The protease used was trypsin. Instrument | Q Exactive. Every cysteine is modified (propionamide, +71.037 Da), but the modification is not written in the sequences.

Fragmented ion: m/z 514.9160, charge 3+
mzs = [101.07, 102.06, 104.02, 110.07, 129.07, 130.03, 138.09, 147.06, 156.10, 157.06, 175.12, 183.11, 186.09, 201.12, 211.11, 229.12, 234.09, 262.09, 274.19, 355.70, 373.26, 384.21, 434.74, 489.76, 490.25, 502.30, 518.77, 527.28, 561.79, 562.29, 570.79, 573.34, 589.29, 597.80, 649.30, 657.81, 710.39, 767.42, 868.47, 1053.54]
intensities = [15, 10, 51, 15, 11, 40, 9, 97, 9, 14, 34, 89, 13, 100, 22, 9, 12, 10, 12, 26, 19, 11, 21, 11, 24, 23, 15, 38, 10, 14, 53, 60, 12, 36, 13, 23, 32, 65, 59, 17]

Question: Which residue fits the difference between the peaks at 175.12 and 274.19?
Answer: The peaks are 99.07 apart, matching valine (V) with residue mass 99.07.

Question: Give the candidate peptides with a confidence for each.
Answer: EVCSGQTGHAEVVR
Confidence: 99%
Runners-up: nothing close

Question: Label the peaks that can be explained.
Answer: y1 175.12, y2 274.19, y3 373.26, y4 502.30, y5 573.34, y6 710.39, y6++ 355.70, y7 767.42, y7++ 384.21, y8 868.47, y8++ 434.74, y10 1053.54, y10++ 527.28, y11++ 570.79, y12++ 657.81, b2 229.12, y9-H2O++ 489.76, y9-NH3++ 490.25, y10-NH3++ 518.77, y11-H2O++ 561.79, y12-NH3++ 649.30, b2-H2O 211.11, a1 102.06, a2 201.12, internal GQ 186.09, internal CS-CO 234.09, internal CS 262.09, Imm-Q 101.07, Imm-H 110.07

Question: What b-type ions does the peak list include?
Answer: b2.

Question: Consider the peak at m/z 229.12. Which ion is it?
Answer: For m/z 229.12, the assignment is b2: the first 2 residues (EV), charge 1+.